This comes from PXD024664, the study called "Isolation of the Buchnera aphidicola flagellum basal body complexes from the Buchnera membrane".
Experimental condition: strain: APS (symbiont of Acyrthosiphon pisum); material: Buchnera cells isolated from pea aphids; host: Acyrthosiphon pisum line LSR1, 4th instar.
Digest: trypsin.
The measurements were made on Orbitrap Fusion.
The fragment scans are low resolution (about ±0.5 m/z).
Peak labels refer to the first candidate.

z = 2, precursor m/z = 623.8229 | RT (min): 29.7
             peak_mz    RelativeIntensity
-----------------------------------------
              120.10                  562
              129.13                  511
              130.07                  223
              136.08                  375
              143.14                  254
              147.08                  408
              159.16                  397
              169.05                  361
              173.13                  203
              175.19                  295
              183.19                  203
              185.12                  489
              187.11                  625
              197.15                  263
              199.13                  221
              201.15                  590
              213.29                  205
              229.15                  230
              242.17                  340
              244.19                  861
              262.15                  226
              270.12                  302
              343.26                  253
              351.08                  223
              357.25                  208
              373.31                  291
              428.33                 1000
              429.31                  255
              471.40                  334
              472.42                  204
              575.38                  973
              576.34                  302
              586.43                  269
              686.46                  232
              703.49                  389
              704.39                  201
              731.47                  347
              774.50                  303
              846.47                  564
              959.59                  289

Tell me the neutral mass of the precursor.
1245.631 Da, obtained as 2 × (m/z − 1.00728).

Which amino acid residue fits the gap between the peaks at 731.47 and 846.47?
gap=115.00; residue=aspartate (D); residue mass=115.03

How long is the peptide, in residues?
The peptide has 11 residues.

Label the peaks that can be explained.
y1 147.08, y2 244.19, y3 357.25, y4 471.40, y6 731.47, y7 846.47, y8 959.59, b2 187.11, y1-H2O 129.13, b3-H2O 270.12, a2 159.16, a4 373.31

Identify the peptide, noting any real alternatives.
VSTLDMENIPK 99%